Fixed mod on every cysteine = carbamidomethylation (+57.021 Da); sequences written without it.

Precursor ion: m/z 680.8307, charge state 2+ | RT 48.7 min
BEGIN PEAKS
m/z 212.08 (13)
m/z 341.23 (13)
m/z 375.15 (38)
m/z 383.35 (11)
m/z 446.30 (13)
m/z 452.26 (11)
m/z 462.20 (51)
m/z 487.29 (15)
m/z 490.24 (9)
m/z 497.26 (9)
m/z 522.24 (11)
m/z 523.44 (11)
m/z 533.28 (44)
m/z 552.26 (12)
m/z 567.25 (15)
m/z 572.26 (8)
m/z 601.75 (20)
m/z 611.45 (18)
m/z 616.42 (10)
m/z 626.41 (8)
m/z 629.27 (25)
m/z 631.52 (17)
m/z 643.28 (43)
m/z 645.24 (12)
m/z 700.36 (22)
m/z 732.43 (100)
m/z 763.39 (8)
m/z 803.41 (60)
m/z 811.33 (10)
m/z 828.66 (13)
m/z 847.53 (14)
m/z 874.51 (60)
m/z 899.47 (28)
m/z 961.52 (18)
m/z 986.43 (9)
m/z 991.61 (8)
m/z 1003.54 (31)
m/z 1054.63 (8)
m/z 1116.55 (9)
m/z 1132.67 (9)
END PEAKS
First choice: ASAQEAAAQASAER (99%)
PTMs: none
Elemental formula: C53H89N19O23
Calculated mass: 1359.6379 Da
Share of listed intensity explained: 64%
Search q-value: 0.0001
Observed mass: 1359.647 Da
Order not fixed by the main ion series: A1-S2, A3-Q4, A12-R14
Peak labels: [(212.08, "b3-H2O"), (341.23, "b4-NH3"), (375.15, "y3"), (462.20, "y4"), (487.29, "b5"), (533.28, "y5"), (601.75, "y12^2+"), (629.27, "b7"), (700.36, "b8"), (732.43, "y7"), (803.41, "y8"), (811.33, "b9-NH3"), (874.51, "y9"), (899.47, "b10"), (986.43, "b11"), (1003.54, "y10")]

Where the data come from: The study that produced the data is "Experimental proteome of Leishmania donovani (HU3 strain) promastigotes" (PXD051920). The material is from Leishmania donovani. Experimental condition: strain: HU3; material: promastigote cells; time: mid-logarithmic growth phase; medium: RPMI with 10% fetal bovine serum and hemin. Proteins were proteolysed with trypsin. Spectra from LTQ Orbitrap Velos. The fragment scans are low resolution (about ±0.5 m/z).